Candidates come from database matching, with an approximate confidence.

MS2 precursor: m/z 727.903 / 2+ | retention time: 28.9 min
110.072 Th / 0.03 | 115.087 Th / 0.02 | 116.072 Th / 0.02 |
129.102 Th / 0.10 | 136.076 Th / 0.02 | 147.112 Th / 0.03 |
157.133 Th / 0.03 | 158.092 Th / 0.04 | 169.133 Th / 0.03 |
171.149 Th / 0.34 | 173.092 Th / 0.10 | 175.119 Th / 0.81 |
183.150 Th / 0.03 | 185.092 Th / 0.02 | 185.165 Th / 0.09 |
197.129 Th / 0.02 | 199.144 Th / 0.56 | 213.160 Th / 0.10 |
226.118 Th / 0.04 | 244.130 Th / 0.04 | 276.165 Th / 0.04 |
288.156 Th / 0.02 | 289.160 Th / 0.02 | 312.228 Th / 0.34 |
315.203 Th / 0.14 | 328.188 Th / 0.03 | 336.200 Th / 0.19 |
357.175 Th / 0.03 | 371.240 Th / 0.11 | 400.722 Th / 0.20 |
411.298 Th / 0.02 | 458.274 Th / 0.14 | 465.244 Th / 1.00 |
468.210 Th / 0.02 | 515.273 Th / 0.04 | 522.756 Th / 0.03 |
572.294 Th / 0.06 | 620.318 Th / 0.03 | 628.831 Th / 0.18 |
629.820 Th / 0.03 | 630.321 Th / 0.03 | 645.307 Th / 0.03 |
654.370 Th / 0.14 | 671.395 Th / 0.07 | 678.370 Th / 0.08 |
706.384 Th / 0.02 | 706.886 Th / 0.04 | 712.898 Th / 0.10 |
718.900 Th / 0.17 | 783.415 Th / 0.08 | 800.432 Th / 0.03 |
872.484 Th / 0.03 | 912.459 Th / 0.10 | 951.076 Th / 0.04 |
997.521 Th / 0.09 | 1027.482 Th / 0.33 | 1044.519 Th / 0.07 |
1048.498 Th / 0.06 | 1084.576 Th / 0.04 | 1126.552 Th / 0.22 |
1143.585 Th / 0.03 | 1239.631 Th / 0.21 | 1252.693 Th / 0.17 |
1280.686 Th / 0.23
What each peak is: 175.119 = y1 +R, 371.240 = y3 +PV, 458.274 = y4 +S, 671.395 = y6 +GR, 336.200 = y6++, 800.432 = y7 +E, 400.722 = y7++, 465.244 = y8++ +E, 1044.519 = y9 +D, 522.756 = y9++, 1143.585 = y10 +V, 572.294 = y10++, 628.831 = y11++ +L, 678.370 = y12++ +V, 199.144 = b2 +VV, 312.228 = b3 +L, 411.298 = b4 +V, 997.521 = b9, 1084.576 = b10 +S, 1280.686 = b12 +PV, 158.092 = y1-NH3, 654.370 = y6-NH3, 783.415 = y7-NH3, 912.459 = y8-NH3, 1027.482 = y9-NH3, 1126.552 = y10-NH3, 1239.631 = y11-NH3, 620.318 = y11-NH3++, 171.149 = a2, 1252.693 = a12, 718.900 = prec-H2O++, 169.133 = PV-CO internal, 185.092 = SP internal, 185.165 = VL-CO internal, 197.129 = PV internal, 213.160 = VL internal, 328.188 = LVD internal
Assignment: VVLVDEEGRSPVR [confident]
Modifications: none
Chemical formula: C62H107N19O21
Bonds covered: 10 of 12
From protein: NAD(+) diphosphatase (FRAAL0398, Q0RTM5)
Stretches of unproven order: G8-R9, P11-V12

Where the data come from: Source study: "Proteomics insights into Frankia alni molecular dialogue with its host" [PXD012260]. Sampled organism(s): Frankia alni ACN14a. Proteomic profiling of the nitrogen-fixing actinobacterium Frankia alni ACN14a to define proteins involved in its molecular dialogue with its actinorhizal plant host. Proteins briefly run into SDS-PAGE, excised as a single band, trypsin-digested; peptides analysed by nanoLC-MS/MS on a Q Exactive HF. Experimental condition: strain: ACN14a. The digesting enzyme was trypsin.